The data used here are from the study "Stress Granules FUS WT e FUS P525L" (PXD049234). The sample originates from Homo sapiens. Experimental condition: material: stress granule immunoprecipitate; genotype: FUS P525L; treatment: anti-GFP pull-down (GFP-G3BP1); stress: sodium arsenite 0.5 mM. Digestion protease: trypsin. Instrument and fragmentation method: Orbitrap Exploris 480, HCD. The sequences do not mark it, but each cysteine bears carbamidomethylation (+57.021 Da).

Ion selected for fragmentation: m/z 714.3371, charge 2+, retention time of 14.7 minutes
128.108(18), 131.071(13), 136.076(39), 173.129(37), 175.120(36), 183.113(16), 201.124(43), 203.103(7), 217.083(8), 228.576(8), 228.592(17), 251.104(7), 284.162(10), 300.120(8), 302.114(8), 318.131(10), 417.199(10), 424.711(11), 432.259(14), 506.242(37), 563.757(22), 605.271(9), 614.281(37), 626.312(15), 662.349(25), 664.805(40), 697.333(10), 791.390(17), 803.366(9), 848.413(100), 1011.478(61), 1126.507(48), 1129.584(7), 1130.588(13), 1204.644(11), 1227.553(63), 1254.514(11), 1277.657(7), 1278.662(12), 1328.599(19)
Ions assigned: 175.12 -> y1+ +R | 432.26 -> y3+ +KE | 662.35 -> y5+ +TE | 791.39 -> y6+ +E | 848.41 -> y7+ +G | 424.71 -> y7++ | 1011.48 -> y8+ +Y | 506.24 -> y8++ | 1126.51 -> y9+ +D | 563.76 -> y9++ | 1227.55 -> y10+ +T | 614.28 -> y10++ | 1328.60 -> y11+ +T | 664.81 -> y11++ | 201.12 -> b2+ +VT | 417.20 -> b4+ +TD | 605.27 -> y10-H2O++ | 183.11 -> b2-H2O+ | 284.16 -> b3-H2O+ | 173.13 -> a2+ | 203.10 -> int(TT) | 217.08 -> int(TD) | 300.12 -> int(TTD-H2O) | 318.13 -> int(TTD) | 136.08 -> imm(Y)
Top candidate: VTTDYGETEKER (0.99)
Elemental formula: C59H94N16O25 | Error: +1.4 ppm | Intensity explained: 82% | Backbone bonds with an ion: 9 of 11 | Source protein: E3 ubiquitin-protein ligase DZIP3 (DZIP3, Q86Y13) | Precursor neutral mass: 1426.660 Da